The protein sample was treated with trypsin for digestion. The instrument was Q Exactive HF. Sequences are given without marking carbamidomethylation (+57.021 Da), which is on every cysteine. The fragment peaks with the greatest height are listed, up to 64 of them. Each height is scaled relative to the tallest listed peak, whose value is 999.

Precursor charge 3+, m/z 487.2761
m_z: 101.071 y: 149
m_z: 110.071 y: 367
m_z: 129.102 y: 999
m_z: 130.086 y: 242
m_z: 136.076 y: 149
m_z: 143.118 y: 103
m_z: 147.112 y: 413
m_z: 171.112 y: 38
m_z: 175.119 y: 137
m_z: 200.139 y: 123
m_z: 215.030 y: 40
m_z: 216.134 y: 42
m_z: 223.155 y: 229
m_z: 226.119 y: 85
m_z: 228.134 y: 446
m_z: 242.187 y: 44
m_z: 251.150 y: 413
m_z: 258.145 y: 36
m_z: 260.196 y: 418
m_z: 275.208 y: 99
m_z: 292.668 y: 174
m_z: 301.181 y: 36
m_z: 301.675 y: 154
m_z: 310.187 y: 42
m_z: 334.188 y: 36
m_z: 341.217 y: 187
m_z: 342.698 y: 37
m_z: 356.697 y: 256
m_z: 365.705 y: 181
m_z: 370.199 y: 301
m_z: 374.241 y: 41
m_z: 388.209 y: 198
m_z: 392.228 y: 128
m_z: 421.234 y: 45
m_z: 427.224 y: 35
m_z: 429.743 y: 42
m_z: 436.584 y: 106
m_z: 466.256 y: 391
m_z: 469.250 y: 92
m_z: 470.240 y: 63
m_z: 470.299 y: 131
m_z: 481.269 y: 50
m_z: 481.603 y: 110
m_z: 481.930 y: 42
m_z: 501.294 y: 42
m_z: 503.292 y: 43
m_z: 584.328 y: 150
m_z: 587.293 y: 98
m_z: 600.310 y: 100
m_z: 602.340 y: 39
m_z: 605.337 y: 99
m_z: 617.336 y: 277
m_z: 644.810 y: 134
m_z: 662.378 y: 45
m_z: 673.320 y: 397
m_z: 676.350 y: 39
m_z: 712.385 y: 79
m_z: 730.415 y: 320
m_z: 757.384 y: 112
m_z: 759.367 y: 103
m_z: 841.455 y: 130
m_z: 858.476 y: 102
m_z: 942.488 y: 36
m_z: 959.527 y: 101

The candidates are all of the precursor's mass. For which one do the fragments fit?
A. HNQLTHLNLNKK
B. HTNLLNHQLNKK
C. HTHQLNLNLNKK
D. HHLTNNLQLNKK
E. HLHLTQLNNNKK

E
In terms of matched b and y ions, the counts are 2 for A, 2 for B, 2 for C, 3 for D and 15 for E.

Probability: 99%
Ion assignments: y1-H2O (129.102), internal LN (228.134), y1 (147.112), b2 (251.150), imm. H (110.071), y6 (730.415), b3-H2O (370.199), y5 (617.336), b6-H2O++ (356.697), y1-NH3 (130.086), a2 (223.155), b3 (388.209), b6++ (365.705), b5-H2O++ (292.668), b5++ (301.675), b5-H2O (584.328), imm. Q (101.071), y7-NH3 (841.455), internal LN-CO (200.139), precursor-NH3+++ (481.603), y7 (858.476), y8 (959.527), y5-NH3 (600.310), y10++ (605.337), y2 (275.208), b6-H2O (712.385), precursor-H2O+++ (481.269), y7-NH3++ (421.234), y4 (503.292), y7++ (429.743), b4 (501.294), b5 (602.340), y8-NH3 (942.488)